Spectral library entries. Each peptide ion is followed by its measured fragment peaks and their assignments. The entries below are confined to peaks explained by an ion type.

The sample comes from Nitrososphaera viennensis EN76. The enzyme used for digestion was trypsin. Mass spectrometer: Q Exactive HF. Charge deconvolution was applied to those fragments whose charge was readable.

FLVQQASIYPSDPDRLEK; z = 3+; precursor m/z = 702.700
147.113 [3%] [y1]
200.103 [3%] [internal-QA]
201.124 [3%] [internal-SI]
228.134 [9%] [internal-VQ]
233.165 [39%] [a2]
254.149 [6%] [internal-ASI-H2O]
257.125 [4%] [internal-QQ]
261.160 [37%] [b2]
272.160 [2%] [internal-ASI]
300.118 [3%] [internal-PSD]
328.161 [3%] [internal-QQA]
356.192 [3%] [internal-VQQ]
360.228 [6%] [b3]
545.340 [5%] [y4]
745.877 [8%] [y13++]
757.420 [66%] [y6]
774.414 [3%] [b7]
809.906 [4%] [y14++]
872.445 [3%] [y7]
959.477 [7%] [y8]
1038.522 [6%] [y9-H2O]
1056.533 [100%] [y9]
1219.594 [45%] [y10]
1332.683 [4%] [y11]
1419.712 [10%] [y12]
1600.784 [18%] [y14-H2O]
1728.843 [22%] [y15-H2O]
1845.930 [13%] [y16]
Confidence in the match: 99%

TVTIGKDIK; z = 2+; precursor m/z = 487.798
72.081 [31%] [immonium V]
74.061 [6%] [a1]
84.081 [6%] [immonium K-NH3]
86.097 [5%] [immonium L/I]
129.103 [14%] [y1-H2O]
130.086 [4%] [y1-NH3]
147.113 [14%] [y1]
173.129 [100%] [a2]
186.124 [6%] [internal-GK]
187.144 [13%] [internal-TI-CO]
201.124 [34%] [b2]
215.139 [8%] [internal-TI]
242.186 [3%] [y2-H2O]
260.197 [32%] [y2]
272.161 [1%] [y5-NH3++]
284.163 [10%] [b3-H2O]
301.151 [4%] [internal-GKD]
302.171 [9%] [b3]
375.224 [5%] [y3]
397.246 [3%] [b4-H2O]
400.256 [2%] [internal-TIGK]
414.235 [7%] [internal-IGKD]
437.275 [2%] [y8++]
503.318 [2%] [y4]
542.331 [1%] [y5-H2O]
560.340 [27%] [y5]
600.371 [3%] [b6]
673.424 [14%] [y6]
697.386 [3%] [b7-H2O]
715.398 [13%] [b7]
756.463 [3%] [y7-H2O]
774.472 [79%] [y7]
Confidence in the match: 99%

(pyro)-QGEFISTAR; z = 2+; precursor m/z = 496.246
74.060 [2%] [immonium T]
84.045 [6%] [a1]
86.097 [28%] [immonium L/I]
101.072 [2%] [immonium Q]
102.055 [6%] [immonium E]
120.081 [73%] [immonium F]
169.061 [4%] [b2]
175.119 [8%] [y1]
201.123 [2%] [internal-IS]
229.130 [3%] [y2-NH3]
233.165 [5%] [internal-FI-CO]
246.156 [3%] [y2]
261.160 [3%] [internal-FI]
270.108 [5%] [a3]
277.118 [4%] [internal-EF]
298.103 [17%] [b3]
347.203 [10%] [y3]
416.226 [3%] [y4-H2O]
417.175 [9%] [a4]
434.235 [100%] [y4]
445.171 [11%] [b4]
547.319 [34%] [y5]
694.388 [5%] [y6]
Confidence in the match: 99%

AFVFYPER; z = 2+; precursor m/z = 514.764
72.081 [24%] [immonium V]
84.045 [2%] [immonium E-H2O]
102.055 [2%] [immonium E]
120.081 [45%] [immonium F]
136.076 [9%] [immonium Y]
175.119 [20%] [y1]
191.118 [64%] [a2]
219.113 [57%] [b2]
219.149 [16%] [internal-FV-CO]
227.102 [4%] [internal-PE]
247.144 [9%] [internal-FV]
304.163 [2%] [y2]
318.181 [10%] [b3]
384.187 [15%] [y3-NH3]
401.215 [27%] [y3]
547.252 [3%] [y4-NH3]
564.278 [46%] [y4]
711.345 [100%] [y5]
810.413 [59%] [y6]
Confidence in the match: 99%